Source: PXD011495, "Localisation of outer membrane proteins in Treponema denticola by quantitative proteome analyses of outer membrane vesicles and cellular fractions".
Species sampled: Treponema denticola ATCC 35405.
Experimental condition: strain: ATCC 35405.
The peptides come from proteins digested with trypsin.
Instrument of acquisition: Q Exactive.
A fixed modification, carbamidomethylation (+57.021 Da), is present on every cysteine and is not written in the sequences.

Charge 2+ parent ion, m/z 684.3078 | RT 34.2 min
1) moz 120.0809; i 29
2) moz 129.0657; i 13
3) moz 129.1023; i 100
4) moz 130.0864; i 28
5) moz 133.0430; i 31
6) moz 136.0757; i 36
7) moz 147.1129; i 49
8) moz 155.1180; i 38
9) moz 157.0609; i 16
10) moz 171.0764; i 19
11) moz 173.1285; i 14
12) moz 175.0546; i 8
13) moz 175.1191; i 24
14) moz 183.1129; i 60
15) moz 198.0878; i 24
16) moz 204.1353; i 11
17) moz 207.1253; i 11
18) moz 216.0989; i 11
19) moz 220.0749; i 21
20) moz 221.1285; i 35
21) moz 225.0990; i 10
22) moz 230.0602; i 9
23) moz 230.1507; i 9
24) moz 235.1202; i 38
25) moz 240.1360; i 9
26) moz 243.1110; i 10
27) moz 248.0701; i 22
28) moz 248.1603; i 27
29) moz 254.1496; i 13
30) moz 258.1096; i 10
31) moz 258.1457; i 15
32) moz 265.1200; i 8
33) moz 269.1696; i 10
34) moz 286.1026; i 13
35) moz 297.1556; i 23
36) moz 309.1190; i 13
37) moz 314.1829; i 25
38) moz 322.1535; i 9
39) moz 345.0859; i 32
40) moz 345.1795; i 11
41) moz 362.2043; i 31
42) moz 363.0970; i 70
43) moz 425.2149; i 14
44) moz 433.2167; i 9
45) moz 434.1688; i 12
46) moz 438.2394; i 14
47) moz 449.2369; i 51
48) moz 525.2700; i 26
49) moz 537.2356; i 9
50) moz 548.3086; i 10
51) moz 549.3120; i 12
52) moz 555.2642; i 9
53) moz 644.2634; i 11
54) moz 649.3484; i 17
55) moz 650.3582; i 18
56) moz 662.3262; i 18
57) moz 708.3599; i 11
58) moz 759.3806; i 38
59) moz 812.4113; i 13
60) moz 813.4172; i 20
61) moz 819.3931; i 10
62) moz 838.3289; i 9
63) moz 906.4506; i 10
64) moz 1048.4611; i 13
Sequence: CSDVFPHSYQK
Chance of being right: 99%
Modifications: only the fixed ones; Molecular formula: C60H86N16O19S; Error: +2.5 ppm; Explained intensity: 41%; Bond coverage: 8 of 10; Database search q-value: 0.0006; Organism: Treponema denticola; Stretches of unproven order: C1-S2, Y9-Q10
Peak assignments:
- 120.0809: immonium F
- 129.1023: y1-H2O
- 130.0864: y1-NH3
- 133.0430: a1
- 136.0757: immonium Y
- 147.1129: y1
- 220.0749: a2
- 230.0602: b2-H2O
- 248.0701: b2
- 258.1457: y2-NH3
- 322.1535: int. PHS
- 345.0859: b3-H2O
- 363.0970: b3
- 438.2394: y3
- 525.2700: y4
- 662.3262: y5
- 759.3806: y6
- 906.4506: y7